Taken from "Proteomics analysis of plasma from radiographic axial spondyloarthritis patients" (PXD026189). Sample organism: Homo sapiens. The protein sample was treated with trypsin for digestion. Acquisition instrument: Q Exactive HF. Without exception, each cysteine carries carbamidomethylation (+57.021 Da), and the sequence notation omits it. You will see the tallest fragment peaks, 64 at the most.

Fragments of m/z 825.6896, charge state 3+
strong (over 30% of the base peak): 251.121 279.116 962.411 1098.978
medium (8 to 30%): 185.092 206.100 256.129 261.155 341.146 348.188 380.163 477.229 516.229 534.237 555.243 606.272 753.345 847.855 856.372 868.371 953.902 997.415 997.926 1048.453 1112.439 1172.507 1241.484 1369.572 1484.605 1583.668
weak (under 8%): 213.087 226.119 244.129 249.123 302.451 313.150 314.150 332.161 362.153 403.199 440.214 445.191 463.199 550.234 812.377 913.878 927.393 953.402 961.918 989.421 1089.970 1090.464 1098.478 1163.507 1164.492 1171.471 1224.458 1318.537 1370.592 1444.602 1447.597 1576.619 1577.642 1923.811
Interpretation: MFTTAPDQVDKEDEDFQ[Deamidated]ESNK (very high, 99%)
Modified residues: deamidation on Q17; Theoretical neutral mass: 2474.0431 Da; Precursor mass error: +1.6 ppm; Explained intensity: 83%; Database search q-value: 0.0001; Protein match: Ceruloplasmin (CP, P00450); Residues: 599-619; Taxon: Homo sapiens; Measured neutral mass: 2474.047 Da
Fragment matches:
m/z 185.092: int(PD-CO)
m/z 213.087: int(PD)
m/z 244.129: y2-NH3
m/z 249.123: int(FT)
m/z 251.121: a2
m/z 261.155: y2
m/z 279.116: b2
m/z 341.146: int(PDQ)
m/z 348.188: y3
m/z 362.153: b3-H2O
m/z 380.163: b3
m/z 440.214: int(PDQV)
m/z 463.199: b4-H2O
m/z 477.229: y4
m/z 534.237: b5-H2O
m/z 555.243: int(PDQVD)
m/z 606.272: y5
m/z 753.345: y6
m/z 847.855: y14-NH3++
m/z 856.372: y14++
m/z 868.371: y7
m/z 913.878: y15++
m/z 953.402: y16-H2O++
m/z 953.902: y16-NH3++
m/z 962.411: y16++
m/z 989.421: y17-NH3++
m/z 997.415: y8
m/z 997.926: y17++
m/z 1048.453: y18++
m/z 1089.970: y19-H2O++
m/z 1090.464: y19-NH3++
m/z 1098.978: y19++
m/z 1112.439: y9
m/z 1163.507: y20-H2O++
m/z 1172.507: y20++
m/z 1224.458: y10-NH3
m/z 1241.484: y10
m/z 1369.572: y11
m/z 1484.605: y12
m/z 1583.668: y13
m/z 1923.811: y16